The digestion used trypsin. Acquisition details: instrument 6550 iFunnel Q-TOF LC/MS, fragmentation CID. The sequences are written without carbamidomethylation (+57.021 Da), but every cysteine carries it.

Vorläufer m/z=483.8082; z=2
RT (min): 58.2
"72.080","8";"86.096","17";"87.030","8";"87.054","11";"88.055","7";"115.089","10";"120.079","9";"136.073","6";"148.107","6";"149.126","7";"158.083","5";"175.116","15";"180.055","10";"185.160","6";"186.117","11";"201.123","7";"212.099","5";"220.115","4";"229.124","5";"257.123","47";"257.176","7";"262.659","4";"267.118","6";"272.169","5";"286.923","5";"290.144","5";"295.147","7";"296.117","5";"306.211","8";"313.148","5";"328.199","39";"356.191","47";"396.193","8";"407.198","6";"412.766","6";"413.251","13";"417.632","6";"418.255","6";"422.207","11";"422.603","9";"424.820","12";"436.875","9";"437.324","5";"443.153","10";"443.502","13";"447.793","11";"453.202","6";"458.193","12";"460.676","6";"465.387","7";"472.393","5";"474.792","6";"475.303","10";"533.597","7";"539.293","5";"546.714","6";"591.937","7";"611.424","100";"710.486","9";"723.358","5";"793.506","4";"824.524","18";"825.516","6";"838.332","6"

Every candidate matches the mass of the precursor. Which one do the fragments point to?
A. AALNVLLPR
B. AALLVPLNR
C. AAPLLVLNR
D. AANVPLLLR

Best fit: D
Matched fragment ions of the b and y series: 4 for A, 3 for B, 3 for C and 8 for D.

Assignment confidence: high, 95%
Fragment assignments:
- immonium V, 72.080
- immonium L/I, 86.096
- immonium N, 87.054
- y1, 175.116
- a3, 229.124
- b3, 257.123
- y5++, 306.211
- b4, 356.191
- y7++, 412.766
- p-H2O++, 474.792
- p-NH3++, 475.303
- y5, 611.424
- y6, 710.486
- y7, 824.524